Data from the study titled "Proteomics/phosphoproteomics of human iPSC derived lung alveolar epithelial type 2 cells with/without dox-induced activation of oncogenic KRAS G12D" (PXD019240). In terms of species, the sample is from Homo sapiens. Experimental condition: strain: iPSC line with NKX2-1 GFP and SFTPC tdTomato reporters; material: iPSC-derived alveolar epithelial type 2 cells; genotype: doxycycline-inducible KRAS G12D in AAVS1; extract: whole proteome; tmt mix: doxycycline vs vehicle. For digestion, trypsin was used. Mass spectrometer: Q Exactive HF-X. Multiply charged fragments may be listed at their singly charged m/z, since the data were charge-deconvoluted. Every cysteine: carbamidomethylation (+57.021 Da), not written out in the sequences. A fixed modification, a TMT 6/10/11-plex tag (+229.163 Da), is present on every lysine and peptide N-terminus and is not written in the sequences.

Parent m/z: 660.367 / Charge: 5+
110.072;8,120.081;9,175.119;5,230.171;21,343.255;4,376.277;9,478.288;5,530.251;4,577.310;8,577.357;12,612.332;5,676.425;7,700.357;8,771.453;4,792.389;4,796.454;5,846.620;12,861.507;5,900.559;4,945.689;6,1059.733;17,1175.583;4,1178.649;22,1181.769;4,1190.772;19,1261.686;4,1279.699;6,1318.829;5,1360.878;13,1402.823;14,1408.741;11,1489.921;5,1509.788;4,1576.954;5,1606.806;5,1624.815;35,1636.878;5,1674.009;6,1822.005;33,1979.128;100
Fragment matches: y1 +K (376.277) | y3 +LK (846.620) | y4 +V (945.689) | y5 +N (1059.733) | y6 +M (1190.772) | y8 +GL (1360.878) | y9 +E (1489.921) | y10 +S (1576.954) | y11 +P (1674.009) | b4 (900.559) | b6 +YD (1178.649) | b7 +T (1279.699) | b8 +E (1408.741) | b9 +T (1509.788) | b10 +D (1624.815) | b7-H2O (1261.686) | b10-H2O (1606.806) | intact tag (230.171)
Best hit: EKPSYDTETDPSEGLMNVLKK - secure, 99%
Modified residues: only the fixed ones; Elemental formula: C134[13C]16H245N29[15N]4O46S; Calculated monoisotopic mass: 3296.7985 Da; Bonds covered: 14 of 20; Organism: Homo sapiens; Measured neutral mass: 3296.799 Da